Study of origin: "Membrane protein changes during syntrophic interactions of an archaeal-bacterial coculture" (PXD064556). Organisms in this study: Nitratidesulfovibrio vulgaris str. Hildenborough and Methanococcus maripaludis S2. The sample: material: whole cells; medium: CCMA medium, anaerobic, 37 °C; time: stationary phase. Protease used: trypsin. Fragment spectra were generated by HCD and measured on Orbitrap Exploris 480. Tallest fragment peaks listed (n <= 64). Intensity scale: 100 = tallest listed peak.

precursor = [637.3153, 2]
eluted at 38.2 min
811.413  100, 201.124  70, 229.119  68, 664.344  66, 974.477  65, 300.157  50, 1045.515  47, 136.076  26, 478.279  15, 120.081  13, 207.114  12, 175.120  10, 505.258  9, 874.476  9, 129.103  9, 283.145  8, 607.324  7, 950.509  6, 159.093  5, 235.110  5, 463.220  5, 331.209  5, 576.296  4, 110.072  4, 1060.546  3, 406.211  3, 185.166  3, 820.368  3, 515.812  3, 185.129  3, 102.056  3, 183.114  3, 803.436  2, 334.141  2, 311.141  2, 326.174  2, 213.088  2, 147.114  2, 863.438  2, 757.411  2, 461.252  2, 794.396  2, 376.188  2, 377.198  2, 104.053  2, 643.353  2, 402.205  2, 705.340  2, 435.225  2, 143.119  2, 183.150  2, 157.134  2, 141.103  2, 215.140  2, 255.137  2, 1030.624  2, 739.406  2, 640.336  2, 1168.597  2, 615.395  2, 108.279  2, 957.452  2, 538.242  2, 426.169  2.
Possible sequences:
1) DLAYFGEFGVR: 0.99
Modifications: none
Formula: C60H84N14O17
Monoisotopic mass: 1272.6139 Da
Matched intensity: 84%
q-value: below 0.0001
From protein: Redox-sensing transcriptional repressor Rex (rex, Q72DL3)
Species: Nitratidesulfovibrio vulgaris
Measured neutral mass: 1272.616 Da
Order taken from the database: D1-L2, G9-V10
Annotation:
811.413  100 y7, 201.124  70 a2, 229.119  68 b2, 664.344  66 y6, 974.477  65 y8, 300.157  50 b3, 1045.515  47 y9, 136.076  26 imm. Y, 478.279  15 y4, 120.081  13 imm. F, 207.114  12 internal AY-CO, 175.120  10 y1, 505.258  9 ?, 874.476  9 ?, 129.103  9 ?, 283.145  8 internal YF-CO, 607.324  7 y5, 950.509  6 ?, 159.093  5 ?, 235.110  5 internal AY, 463.220  5 b4, 331.209  5 y3, 576.296  4 ?, 110.072  4 ?, 1060.546  3 ?, 406.211  3 y7++, 185.166  3 ?, 820.368  3 ?, 515.812  3 ?, 185.129  3 internal LA, 102.056  3 imm. E, 183.114  3 ?, 803.436  2 ?, 334.141  2 internal FGE, 311.141  2 internal YF, 326.174  2 ?, 213.088  2 ?, 147.114  2 ?, 863.438  2 ?, 757.411  2 ?, 461.252  2 y4-NH3, 794.396  2 ?, 376.188  2 ?, 377.198  2 ?, 104.053  2 ?, 643.353  2 ?, 402.205  2 ?, 705.340  2 ?, 435.225  2 a4, 143.119  2 ?, 183.150  2 ?, 157.134  2 internal LA-CO, 141.103  2 ?, 215.140  2 ?, 255.137  2 ?, 1030.624  2 ?, 739.406  2 ?, 640.336  2 ?, 1168.597  2 ?, 615.395  2 ?, 108.279  2 ?, 957.452  2 y8-NH3, 538.242  2 ?, 426.169  2 ?.